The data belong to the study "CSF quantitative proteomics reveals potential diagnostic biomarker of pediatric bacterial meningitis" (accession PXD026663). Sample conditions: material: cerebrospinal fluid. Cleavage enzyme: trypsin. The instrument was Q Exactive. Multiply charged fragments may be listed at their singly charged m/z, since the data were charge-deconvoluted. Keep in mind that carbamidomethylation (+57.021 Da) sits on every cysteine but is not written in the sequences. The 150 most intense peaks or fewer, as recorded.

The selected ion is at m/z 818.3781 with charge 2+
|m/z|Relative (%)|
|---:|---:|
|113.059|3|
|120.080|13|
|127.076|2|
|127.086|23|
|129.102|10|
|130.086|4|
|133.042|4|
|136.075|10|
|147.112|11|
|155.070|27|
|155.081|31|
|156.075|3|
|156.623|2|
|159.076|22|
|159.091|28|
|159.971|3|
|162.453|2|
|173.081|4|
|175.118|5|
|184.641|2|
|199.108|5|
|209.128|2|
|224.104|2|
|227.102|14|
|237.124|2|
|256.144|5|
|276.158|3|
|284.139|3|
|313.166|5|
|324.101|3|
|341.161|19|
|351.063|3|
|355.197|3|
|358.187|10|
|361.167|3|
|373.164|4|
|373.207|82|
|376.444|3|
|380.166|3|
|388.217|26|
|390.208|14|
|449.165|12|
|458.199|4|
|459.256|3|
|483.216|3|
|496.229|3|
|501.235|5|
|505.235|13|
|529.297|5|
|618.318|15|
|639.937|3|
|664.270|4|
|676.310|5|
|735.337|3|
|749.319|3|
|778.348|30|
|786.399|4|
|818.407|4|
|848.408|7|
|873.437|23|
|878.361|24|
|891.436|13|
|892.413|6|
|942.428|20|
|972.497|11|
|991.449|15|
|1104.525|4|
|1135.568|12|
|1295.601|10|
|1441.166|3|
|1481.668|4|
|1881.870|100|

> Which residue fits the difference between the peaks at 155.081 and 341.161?
The match is tryptophan (W): gap 186.080, residue mass 186.079.

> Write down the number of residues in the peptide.
15 residues long.

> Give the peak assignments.
* 127.086 = a2
* 129.102 = y1-H2O
* 130.086 = y1-NH3
* 133.042 = immonium C(cam)
* 136.075 = immonium Y
* 147.112 = y1
* 155.081 = b2
* 159.091 = immonium W
* 276.158 = y2
* 313.166 = a3
* 341.161 = b3
* 355.197 = y3-H2O
* 373.207 = y3
* 529.297 = y5
* 786.399 = y8
* 873.437 = y9
* 972.497 = y10
* 1135.568 = y11
* 1295.601 = y12
* 1481.668 = y13

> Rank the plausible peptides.
GPWCYVSGEAGVPEK
ID confidence: near certain

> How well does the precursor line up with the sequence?
The deviation from the calculated m/z of 818.3772 is +1.1 ppm.